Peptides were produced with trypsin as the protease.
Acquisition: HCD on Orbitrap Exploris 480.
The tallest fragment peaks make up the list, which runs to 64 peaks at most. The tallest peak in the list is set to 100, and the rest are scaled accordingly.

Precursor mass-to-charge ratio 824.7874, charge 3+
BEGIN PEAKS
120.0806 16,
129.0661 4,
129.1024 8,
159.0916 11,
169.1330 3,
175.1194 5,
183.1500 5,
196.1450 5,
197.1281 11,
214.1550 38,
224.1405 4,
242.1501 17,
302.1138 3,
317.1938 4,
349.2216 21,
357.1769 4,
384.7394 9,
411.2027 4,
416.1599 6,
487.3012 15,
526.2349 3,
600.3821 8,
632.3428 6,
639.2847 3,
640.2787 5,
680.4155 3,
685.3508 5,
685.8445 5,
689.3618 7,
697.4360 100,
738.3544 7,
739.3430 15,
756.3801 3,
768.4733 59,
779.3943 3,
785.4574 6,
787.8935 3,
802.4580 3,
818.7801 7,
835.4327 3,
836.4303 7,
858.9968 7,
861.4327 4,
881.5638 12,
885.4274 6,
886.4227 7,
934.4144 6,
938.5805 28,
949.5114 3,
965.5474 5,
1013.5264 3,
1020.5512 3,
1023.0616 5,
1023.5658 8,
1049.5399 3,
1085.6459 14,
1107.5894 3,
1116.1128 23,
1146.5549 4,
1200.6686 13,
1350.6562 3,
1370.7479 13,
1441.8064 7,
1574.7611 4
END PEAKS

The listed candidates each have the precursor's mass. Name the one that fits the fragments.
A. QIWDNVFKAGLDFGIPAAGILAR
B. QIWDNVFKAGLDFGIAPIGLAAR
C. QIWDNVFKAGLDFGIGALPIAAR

B, namely QIWDNVFKAGLDFGIAPIGLAAR. Totals of matched b and y ions: 16 for A, 19 for B and 16 for C.

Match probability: 99%
Annotation: 697.4360: y7+ | 768.4733: y8+ | 214.1550: a2+ | 938.5805: y10+ | 1116.1128: y21++ | 349.2216: y7++ | 242.1501: b2+ | 120.0806: imm(F) | 739.3430: b6-NH3+ | 487.3012: y5+ | 1085.6459: y11+ | 1200.6686: y12+ | 881.5638: y9+ | 159.0916: imm(W) | 384.7394: y8++ | 1023.5658: y20++ 13C | 600.3821: y6+ | 1441.8064: y15+ | 858.9968: y17++ | 886.4227: b7-NH3+ | 738.3544: b6-H2O+ | 818.7801: parent-H2O+++ | 416.1599: int(WDN) | 885.4274: b7-H2O+ | 785.4574: y16++ | 965.5474: y19++ | 1023.0616: y20++ | 175.1194: y1+ | 640.2787: b5-NH3+ | 685.8445: b12-NH3++ | 685.3508: b12-H2O++ | 224.1405: b2-H2O+ | 1574.7611: b14-NH3+ | 411.2027: b3-NH3+ | 129.0661: int(AG) | 357.1769: int(AGLD) | 317.1938: y3+ | 526.2349: b4-NH3+ | 302.1138: int(WD) | 787.8935: b14-NH3++ | 1013.5264: b8-H2O+ | 1107.5894: y21-NH3++ | 639.2847: b5-H2O+ | 680.4155: y7-NH3+